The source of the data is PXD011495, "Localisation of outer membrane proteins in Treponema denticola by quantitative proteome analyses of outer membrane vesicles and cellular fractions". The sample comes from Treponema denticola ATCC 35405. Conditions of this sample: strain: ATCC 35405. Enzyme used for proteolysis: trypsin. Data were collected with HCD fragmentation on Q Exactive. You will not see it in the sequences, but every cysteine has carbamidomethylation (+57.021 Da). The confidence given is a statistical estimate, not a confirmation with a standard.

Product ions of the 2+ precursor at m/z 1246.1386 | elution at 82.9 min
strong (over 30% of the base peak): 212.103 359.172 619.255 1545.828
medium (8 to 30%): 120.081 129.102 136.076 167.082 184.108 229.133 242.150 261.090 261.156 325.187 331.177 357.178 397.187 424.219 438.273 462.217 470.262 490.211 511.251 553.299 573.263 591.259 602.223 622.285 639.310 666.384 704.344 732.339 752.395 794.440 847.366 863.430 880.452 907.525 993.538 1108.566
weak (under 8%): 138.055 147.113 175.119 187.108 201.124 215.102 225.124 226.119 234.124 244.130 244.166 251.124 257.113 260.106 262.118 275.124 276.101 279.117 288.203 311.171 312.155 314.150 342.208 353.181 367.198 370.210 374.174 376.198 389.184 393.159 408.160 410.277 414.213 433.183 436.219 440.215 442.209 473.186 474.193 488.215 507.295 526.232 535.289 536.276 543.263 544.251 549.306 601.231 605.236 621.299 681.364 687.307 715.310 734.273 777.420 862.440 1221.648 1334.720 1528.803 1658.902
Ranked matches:
* DVPNFMELPNLIDIQIQSYNK [99%]
Elemental formula: C112H175N27O35S
Precursor mass error: +6.5 ppm
Cleavages seen: 16 of 20
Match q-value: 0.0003
Precursor neutral mass: 2490.263 Da
Order not fixed by the main ion series: D1-V2, N4-F5, M6-E7, P9-N10
Fragment annotation: 120.081 -> immonium F | 129.102 -> y(1)-H2O | 136.076 -> immonium Y | 147.113 -> y(1) | 187.108 -> a(2) | 215.102 -> b(2) | 244.130 -> y(2)-NH3 | 261.156 -> y(2) | 311.171 -> internal-VPN | 312.155 -> b(3) | 325.187 -> internal-LPN | 357.178 -> internal-DIQ | 359.172 -> internal-PNF | 370.210 -> internal-QIQ | 374.174 -> internal-MEL | 393.159 -> internal-NFM | 408.160 -> internal-FME | 424.219 -> y(3) | 438.273 -> internal-LPNL | 470.262 -> internal-IDIQ | 490.211 -> internal-PNFM | 511.251 -> y(4) | 553.299 -> internal-PNLID | 573.263 -> b(5) | 619.255 -> internal-PNFME | 621.299 -> y(5)-H2O | 622.285 -> y(5)-NH3 | 639.310 -> y(5) | 666.384 -> internal-PNLIDI | 732.339 -> internal-PNFMEL | 752.395 -> y(6) | 862.440 -> y(7)-H2O | 863.430 -> y(7)-NH3 | 880.452 -> y(7) | 993.538 -> y(8) | 1108.566 -> y(9) | 1221.648 -> y(10) | 1334.720 -> y(11) | 1528.803 -> y(13)-NH3 | 1545.828 -> y(13) | 1658.902 -> y(14)